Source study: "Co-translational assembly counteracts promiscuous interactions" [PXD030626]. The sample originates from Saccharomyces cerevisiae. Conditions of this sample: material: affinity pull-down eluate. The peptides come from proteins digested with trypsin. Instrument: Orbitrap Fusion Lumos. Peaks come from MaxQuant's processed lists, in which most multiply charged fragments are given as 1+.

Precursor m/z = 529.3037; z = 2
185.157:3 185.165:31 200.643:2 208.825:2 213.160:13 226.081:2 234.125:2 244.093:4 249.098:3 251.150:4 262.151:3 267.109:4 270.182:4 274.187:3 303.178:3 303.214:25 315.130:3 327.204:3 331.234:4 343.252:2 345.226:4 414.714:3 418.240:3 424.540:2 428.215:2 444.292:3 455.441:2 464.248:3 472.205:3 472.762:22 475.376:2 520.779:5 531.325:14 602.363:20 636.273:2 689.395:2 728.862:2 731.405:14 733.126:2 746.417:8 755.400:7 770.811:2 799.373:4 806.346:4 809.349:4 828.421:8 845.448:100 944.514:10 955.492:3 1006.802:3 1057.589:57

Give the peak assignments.
a(2) at 185.17 | b(2) at 213.16 | internal NE-H2O at 226.08 | internal NE at 244.09 | y(2) at 303.21 | internal NEA at 315.13 | b(3) at 327.20 | y(7)-NH3 2+ at 414.71 | y(3) at 418.24 | internal NEAL at 428.22 | y(8)-NH3 2+ at 464.25 | y(8) 2+ at 472.76 | y(4) at 531.33 | y(5) at 602.36 | y(6) at 731.41 | b(7) at 755.40 | y(7)-NH3 at 828.42 | y(7) at 845.45 | y(8) at 944.51

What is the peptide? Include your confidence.
1. IVNEALDKR, probability 99%

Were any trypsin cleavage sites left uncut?
1 missed, following K8.

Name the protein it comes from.
Valine--tRNA ligase, mitochondrial (VAS1, P07806), residues 838 to 846.